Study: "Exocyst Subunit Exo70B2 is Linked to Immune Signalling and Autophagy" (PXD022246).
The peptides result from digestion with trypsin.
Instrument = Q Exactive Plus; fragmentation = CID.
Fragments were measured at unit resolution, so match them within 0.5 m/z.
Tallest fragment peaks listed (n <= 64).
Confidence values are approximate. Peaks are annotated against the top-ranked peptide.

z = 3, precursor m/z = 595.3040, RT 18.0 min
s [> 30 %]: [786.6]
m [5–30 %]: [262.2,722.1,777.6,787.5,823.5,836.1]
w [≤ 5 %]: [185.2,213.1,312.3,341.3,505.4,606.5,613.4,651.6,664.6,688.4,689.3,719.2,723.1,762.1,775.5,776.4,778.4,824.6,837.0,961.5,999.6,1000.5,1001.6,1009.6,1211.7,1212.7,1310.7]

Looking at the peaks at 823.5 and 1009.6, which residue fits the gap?
The gap is 186.1, which matches tryptophan (W), residue mass 186.1.

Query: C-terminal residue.
Arginine, symbol R.

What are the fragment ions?
262.2,y(2) +SR
688.4,y(6)
775.5,y(7) +S
961.5,y(8) +W
722.1,y(12)++
786.6,y(13)++ +E
836.1,y(14)++ +V
213.1,b(2) +IV
613.4,b(5) +EDR
823.5,b(7) +PI
1009.6,b(8) +W
1211.7,b(10) +SD
762.1,b(13)++ +PVD
777.6,y(13)-H2O++
185.2,a(2)
689.3,y(6) isotope
776.4,y(7) isotope
824.6,b(7) isotope

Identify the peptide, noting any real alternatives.
#1 IVEDRPIWSDPVDSR: 0.99

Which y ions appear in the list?
y2, y6, y7, y8, y12, y13 and y14.